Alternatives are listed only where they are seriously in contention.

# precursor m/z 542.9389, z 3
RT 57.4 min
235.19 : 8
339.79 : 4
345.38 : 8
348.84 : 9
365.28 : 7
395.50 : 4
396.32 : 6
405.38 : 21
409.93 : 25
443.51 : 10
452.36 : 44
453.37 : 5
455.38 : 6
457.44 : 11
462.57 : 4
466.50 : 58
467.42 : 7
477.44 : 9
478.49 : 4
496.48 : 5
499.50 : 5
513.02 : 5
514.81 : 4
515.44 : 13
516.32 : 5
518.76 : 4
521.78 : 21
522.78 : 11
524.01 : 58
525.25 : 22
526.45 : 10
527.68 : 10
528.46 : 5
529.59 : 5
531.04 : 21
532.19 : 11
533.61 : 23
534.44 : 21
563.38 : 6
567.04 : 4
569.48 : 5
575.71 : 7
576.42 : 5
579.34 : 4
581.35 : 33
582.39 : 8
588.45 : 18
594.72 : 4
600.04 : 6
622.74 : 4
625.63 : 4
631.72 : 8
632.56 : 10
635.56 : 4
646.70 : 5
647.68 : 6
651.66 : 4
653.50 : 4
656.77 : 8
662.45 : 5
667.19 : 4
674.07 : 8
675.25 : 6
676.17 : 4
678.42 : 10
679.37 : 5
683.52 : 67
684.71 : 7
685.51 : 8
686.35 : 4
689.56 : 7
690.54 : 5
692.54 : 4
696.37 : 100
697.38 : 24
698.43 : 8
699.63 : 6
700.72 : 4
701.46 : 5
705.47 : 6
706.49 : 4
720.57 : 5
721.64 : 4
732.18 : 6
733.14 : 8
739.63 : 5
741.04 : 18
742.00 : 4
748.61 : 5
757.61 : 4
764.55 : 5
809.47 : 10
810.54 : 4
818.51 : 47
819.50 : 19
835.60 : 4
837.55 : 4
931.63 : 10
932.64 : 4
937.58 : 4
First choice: LLHIPDELDESAM[+15.9949]K (high, 99%)
Elemental formula: C70H115N17O25S | Precursor mass error: -1.4 ppm | Matched intensity: 50% | Cleavages seen: 9 of 13 | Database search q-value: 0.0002 | Protein's organism: Clostridioides difficile | Precursor neutral mass: 1625.795 Da | Residues whose order the peaks leave open: L1-H3, P5-D6, A12-M13
Peak annotations: 696.37: y6; 466.50: b8^2+; 524.01: b9^2+; 818.51: b7; 452.36: y4; 581.35: y5; 409.93: b7^2+; 697.38: y6 M+1; 405.38: y7^2+; 819.50: b7 M+1; 588.45: b10^2+; 741.04: b13^2+; 457.44: b8-H2O^2+; 678.42: y6-H2O; 809.47: y7; 632.56: y11^2+; 931.63: b8; 348.84: y6^2+; 477.44: b4; 582.39: y5 M+1; 689.56: b6; 365.28: y3; 453.37: y4 M+1; 932.64: b8 M+1; 810.54: y7 M+1

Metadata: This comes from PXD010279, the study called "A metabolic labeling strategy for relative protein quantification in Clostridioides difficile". Material from Clostridioides difficile 630 was analysed. The study establishes 15N metabolic labeling for relative protein quantification in Clostridioides difficile 630Δerm. Cytosolic proteomes of cells grown in complex medium (BHI) and two minimal media (CDMM, CDCM), harvested in late exponential and early stationary phase in biological triplicates, were spiked with a 15N-labelled heavy standard and compared with label-free quantification (NSAF, LFQ). The protein sample was treated with trypsin for digestion. The measurements used LTQ Orbitrap Velos as the mass spectrometer and CID for fragmentation. Fragment masses are of low resolution, good to about 0.5 m/z.